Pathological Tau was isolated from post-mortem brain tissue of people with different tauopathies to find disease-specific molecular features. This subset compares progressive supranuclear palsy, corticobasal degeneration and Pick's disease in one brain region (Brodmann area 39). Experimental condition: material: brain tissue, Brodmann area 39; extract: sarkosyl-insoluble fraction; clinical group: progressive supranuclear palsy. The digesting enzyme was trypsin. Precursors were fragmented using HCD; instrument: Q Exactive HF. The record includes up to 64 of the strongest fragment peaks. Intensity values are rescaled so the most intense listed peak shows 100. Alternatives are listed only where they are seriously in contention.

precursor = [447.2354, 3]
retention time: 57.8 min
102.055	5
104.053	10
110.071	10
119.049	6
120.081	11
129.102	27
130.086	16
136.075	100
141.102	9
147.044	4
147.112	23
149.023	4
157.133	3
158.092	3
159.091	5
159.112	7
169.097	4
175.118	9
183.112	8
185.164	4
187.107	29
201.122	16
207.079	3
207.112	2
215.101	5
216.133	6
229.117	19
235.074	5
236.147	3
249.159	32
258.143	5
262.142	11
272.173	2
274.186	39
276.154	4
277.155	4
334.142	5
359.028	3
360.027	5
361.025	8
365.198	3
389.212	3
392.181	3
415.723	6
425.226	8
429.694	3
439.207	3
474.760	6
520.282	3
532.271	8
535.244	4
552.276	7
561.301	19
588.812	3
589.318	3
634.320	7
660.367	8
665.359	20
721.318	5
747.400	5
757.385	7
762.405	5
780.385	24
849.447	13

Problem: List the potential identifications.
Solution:
* YLDVSKNMLEK (99%)

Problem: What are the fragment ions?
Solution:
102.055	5 imm(E)
104.053	10 imm(M)
110.071	10 unknown
119.049	6 unknown
120.081	11 unknown
129.102	27 y1-H2O
130.086	16 y1-NH3
136.075	100 imm(Y)
141.102	9 unknown
147.044	4 unknown
147.112	23 y1
149.023	4 unknown
157.133	3 unknown
158.092	3 unknown
159.091	5 unknown
159.112	7 unknown
169.097	4 unknown
175.118	9 unknown
183.112	8 unknown
185.164	4 unknown
187.107	29 unknown
201.122	16 unknown
207.079	3 unknown
207.112	2 unknown
215.101	5 unknown
216.133	6 unknown
229.117	19 unknown
235.074	5 unknown
236.147	3 unknown
249.159	32 a2
258.143	5 y2-H2O
262.142	11 unknown
272.173	2 unknown
274.186	39 unknown
276.154	4 y2
277.155	4 b2
334.142	5 unknown
359.028	3 unknown
360.027	5 unknown
361.025	8 unknown
365.198	3 unknown
389.212	3 unknown
392.181	3 b3
415.723	6 unknown
425.226	8 y7^2
429.694	3 unknown
439.207	3 unknown
474.760	6 y8^2
520.282	3 y4
532.271	8 y9^2
535.244	4 unknown
552.276	7 unknown
561.301	19 unknown
588.812	3 y10^2
589.318	3 y10^2 M+1
634.320	7 y5
660.367	8 unknown
665.359	20 unknown
721.318	5 unknown
747.400	5 unknown
757.385	7 unknown
762.405	5 y6
780.385	24 unknown
849.447	13 y7
Apparently also in the isolation window: IDLYDVR, charge 2, m/z 447.24; its peaks: 175.118 y1, 229.117 b2, 274.186 y2, 389.212 y3, 552.276 y4, 665.359 y5, 780.385 y6